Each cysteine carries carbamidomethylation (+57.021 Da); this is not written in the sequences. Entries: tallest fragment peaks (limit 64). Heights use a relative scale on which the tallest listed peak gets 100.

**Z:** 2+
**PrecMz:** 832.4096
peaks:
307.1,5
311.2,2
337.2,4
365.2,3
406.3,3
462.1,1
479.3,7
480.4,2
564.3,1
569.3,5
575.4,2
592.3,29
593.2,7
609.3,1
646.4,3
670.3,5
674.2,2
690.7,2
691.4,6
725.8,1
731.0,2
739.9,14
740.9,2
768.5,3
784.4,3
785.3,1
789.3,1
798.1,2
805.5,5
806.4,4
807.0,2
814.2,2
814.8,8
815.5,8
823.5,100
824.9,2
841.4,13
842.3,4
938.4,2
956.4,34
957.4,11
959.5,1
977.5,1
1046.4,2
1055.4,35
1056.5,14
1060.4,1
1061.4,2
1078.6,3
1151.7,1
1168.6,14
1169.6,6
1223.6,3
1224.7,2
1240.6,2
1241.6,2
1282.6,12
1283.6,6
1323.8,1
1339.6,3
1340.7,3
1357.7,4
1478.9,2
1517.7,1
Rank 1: QGPVNLVDGNTYVCK - 0.99
Theoretical neutral mass: 1662.8036 Da
Mass error: +0.7 ppm
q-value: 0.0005
Precursor neutral mass: 1662.805 Da
Peak annotations: 307.1: y2; 365.2: b4-NH3; 406.3: y3; 479.3: b5-NH3; 480.4: b5-NH3 M+1; 569.3: y4; 592.3: b6-NH3; 593.2: b6-NH3 M+1; 670.3: y5; 739.9: y13++; 768.5: y14++; 784.4: y6; 785.3: y6 M+1; 805.5: b8-H2O; 823.5: prec-H2O++; 841.4: y7; 842.3: y7 M+1; 956.4: y8; 957.4: y8 M+1; 1055.4: y9; 1056.5: y9 M+1; 1078.6: b11-NH3; 1168.6: y10; 1169.6: y10 M+1; 1282.6: y11; 1283.6: y11 M+1; 1339.6: b13-H2O; 1357.7: b13

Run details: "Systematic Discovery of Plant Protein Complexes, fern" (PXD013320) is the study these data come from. Derived from Ceratopteris richardii. Frozen fronds powdered, extracted in Tris/NaCl/NP40 buffer, fractionated by SEC (BioSep SEC-s4000), SP3 bead digestion with trypsin, C18 desalting, Orbitrap Fusion data-dependent CID, 75 min gradient. Conditions of this sample: run type: fraction series; material: frond extract; extract: native extract, size exclusion chromatography. The proteins had been digested by trypsin. The instrument in this experiment was Orbitrap Fusion. Fragments were measured at unit resolution, so match them within 0.5 m/z.